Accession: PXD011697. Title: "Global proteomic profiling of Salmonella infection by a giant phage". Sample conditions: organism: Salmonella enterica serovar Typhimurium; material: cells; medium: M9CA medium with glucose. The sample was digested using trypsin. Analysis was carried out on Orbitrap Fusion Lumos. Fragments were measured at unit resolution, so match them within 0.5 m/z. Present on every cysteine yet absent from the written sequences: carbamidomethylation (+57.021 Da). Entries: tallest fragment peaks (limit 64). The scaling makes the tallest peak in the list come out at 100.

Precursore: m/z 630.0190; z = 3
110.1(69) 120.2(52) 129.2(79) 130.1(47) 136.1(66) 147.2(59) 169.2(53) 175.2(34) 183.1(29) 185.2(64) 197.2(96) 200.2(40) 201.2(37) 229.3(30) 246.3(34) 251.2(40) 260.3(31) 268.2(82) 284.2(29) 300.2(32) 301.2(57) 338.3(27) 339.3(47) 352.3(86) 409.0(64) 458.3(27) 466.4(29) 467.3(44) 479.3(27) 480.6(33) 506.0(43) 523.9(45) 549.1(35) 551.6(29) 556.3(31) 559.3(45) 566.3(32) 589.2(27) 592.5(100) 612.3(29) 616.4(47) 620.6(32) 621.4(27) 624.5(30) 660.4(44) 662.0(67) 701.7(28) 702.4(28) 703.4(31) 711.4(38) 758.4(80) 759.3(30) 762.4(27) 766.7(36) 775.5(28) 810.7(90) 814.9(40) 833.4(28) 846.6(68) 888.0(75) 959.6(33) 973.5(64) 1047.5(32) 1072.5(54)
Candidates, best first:
  [Delta:H(2)C(2)]-LGAAQVHLVYGHGGELLK: strong, 85%
  anything else: very weak, 15%
Modified residues: an acetaldehyde adduct on the N-terminus | Theoretical neutral mass: 1887.0367 Da | Backbone bonds with an ion: 13 of 17 | Residues whose order the peaks leave open: L1-G2, Y10-H12, G14-E15
Ions assigned:
b_2+ 197.2
b_3+ 268.2
b_15++ 758.4
y_1-H2O+ 129.2
imm. H 110.1
y_16++ 846.6
y_12++ 662.0
imm. Y 136.1
b_8++ 409.0
y_9+ 973.5
y_1+ 147.2
y_10+ 1072.5
a_2+ 169.2
b_4+ 339.3
y_6+ 616.4
y_5+ 559.3
b_5+ 467.3
b_16++ 814.9
y_13++ 711.4
b_6+ 566.3
b_7+ 703.4
y_2+ 260.3
y_13-H2O++ 702.4
y_14++ 775.5
b_9++ 458.3